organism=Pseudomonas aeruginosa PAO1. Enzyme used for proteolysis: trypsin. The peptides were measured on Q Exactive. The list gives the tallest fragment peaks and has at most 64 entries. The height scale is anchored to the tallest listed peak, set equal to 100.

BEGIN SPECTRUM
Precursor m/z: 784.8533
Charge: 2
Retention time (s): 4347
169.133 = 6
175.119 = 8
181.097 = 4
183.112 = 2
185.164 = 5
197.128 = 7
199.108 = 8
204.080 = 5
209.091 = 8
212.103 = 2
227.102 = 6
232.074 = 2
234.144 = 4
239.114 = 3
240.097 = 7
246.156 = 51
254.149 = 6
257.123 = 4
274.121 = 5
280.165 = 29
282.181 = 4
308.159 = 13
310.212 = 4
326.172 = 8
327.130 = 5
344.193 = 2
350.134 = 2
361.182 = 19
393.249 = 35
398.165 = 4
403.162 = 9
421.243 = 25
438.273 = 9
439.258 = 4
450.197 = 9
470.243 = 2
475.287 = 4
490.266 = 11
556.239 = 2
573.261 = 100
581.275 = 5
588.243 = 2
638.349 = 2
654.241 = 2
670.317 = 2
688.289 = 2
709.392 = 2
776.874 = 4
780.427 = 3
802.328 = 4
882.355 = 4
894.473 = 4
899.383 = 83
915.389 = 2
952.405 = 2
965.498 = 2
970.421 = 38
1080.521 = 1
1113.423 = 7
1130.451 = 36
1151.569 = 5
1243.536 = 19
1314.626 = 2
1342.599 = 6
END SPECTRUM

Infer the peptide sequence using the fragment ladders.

Precursor m/z = 784.8533, charge = 2+, neutral mass = 1567.692 Da.

Reading the y ions from the C-terminus, with water plus a proton (19.018) as the start:
y1 175.119: +156.101 = R
y2 246.156: +71.037 = A
y3 361.182: +115.026 = D
y5 573.261: +212.079 = tentatively D + P, order unknown
y6 688.289: +115.028 = D
y7 802.328: +114.039 = N
y8 899.383: +97.055 = P
y9 970.421: +71.038 = A
y10 1130.451: +160.030 = C(+57.02)
y11 1243.536: +113.085 = L/I
y12 1342.599: +99.063 = V
MH+ - last y ion: 226.10 = tentatively E + P, order unknown

b series, N-terminal residue first, counted from a proton (1.007):
b2 227.102: +226.095 = tentatively E + P, order unknown
b3 326.172: +99.070 = V
b4 439.258: +113.086 = L/I
b6 670.317: +231.059 = tentatively A + C(+57.02), order unknown

Combined: [226.095]VLC[Carbamidomethyl]APND[212.079]DAR. These steps give only the mass of each gap. Leu and Ile weigh the same, so both are written L.

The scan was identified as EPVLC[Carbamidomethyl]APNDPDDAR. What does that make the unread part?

- EP: calculated 226.095, observed 226.095
- PD: calculated 212.080, observed 212.079
The peptide's calculated mass is 1567.694 Da.

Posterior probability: 99%
Marked peaks:
internal-PV-CO 169.13
y1 175.12
internal-PV 197.13
a2 199.11
internal-C[Carbamidomethyl]A-CO 204.08
b2-H2O 209.09
internal-PN 212.10
b2 227.10
internal-C[Carbamidomethyl]A 232.07
y2 246.16
internal-LC[Carbamidomethyl] 274.12
b3-H2O 308.16
internal-PVL 310.21
b3 326.17
internal-PND 327.13
y3 361.18
internal-APND 398.17
b4-H2O 421.24
b4 439.26
y8^2 450.20
internal-PVLC[Carbamidomethyl] 470.24
y5-NH3 556.24
y5 573.26
b5-H2O 581.28
b6 670.32
y6 688.29
y7 802.33
y8-NH3 882.36
y8 899.38
y9-H2O 952.41
y9 970.42
y10-NH3 1113.42
y10 1130.45
y11 1243.54
y12 1342.60